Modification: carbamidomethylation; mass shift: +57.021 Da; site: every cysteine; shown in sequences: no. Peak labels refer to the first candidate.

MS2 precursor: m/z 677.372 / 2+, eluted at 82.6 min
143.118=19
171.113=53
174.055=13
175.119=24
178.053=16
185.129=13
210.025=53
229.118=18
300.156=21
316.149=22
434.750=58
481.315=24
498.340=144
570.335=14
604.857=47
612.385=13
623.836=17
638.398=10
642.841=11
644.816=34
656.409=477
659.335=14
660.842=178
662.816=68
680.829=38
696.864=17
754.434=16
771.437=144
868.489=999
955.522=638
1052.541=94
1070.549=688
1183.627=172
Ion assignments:
m/z 175.119: y1 +R
m/z 498.340: y4 +PLI
m/z 656.409: y6 +GT
m/z 771.437: y7 +D
m/z 868.489: y8 +P
m/z 434.750: y8 2+
m/z 955.522: y9 +S
m/z 1070.549: y10 +D
m/z 1183.627: y11 +L
m/z 171.113: b2 +VA
m/z 481.315: y4-NH3
m/z 638.398: y6-H2O
m/z 1052.541: y10-H2O
m/z 143.118: a2
m/z 185.129: AL internal
m/z 229.118: LD internal
m/z 300.156: ALD internal
m/z 316.149: LDS internal
Candidate peptides:
#1 VALDSPDGTPLIR - high, 99%
Modified residues: none
Elemental formula: C59H100N16O20
Cleavages seen: 8 of 12
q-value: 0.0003
Protein: ABC transporter domain-containing protein (CHLRE_15g637761v5, A0A2K3CWL4)
Location: 495-507
Organism: Chlamydomonas reinhardtii

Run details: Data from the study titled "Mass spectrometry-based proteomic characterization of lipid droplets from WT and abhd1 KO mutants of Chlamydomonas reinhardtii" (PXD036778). The origin of the sample is Chlamydomonas reinhardtii. Sample details: material: isolated lipid droplets; treatment: nitrogen starvation; genotype: abhd1-1 knockout. The peptides come from proteins digested with trypsin. Instrument used: Q Exactive HF.